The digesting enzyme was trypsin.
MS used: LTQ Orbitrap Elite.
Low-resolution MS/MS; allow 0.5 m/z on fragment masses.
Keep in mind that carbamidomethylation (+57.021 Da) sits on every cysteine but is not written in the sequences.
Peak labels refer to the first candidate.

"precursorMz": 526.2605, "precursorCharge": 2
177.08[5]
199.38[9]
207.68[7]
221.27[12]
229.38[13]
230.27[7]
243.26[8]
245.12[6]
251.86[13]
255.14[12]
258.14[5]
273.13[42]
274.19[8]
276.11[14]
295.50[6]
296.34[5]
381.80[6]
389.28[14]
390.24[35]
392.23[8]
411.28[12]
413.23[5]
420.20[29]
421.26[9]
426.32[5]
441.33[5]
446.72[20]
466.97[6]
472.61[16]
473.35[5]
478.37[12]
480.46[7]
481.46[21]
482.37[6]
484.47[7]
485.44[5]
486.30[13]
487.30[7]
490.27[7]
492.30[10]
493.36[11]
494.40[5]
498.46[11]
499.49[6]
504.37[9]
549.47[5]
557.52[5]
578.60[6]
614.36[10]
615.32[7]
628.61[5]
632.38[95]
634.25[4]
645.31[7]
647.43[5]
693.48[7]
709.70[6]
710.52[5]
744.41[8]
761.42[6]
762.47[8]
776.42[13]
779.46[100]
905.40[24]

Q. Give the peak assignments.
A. 245.12 (a2), 255.14 (b2-H2O), 258.14 (y2-H2O), 273.13 (b2), 276.11 (y2), 389.28 (y3), 390.24 (y6^2), 392.23 (a3), 420.20 (b3), 421.26 (b3 M+1), 446.72 (y7^2), 486.30 (y4-H2O), 504.37 (y4), 614.36 (y5-H2O), 632.38 (y5), 645.31 (b5-H2O), 761.42 (y6-H2O), 762.47 (y6-NH3), 776.42 (b6), 779.46 (y6), 905.40 (b7)

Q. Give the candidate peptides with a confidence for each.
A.
- (fo)-MLFQDLEK, probable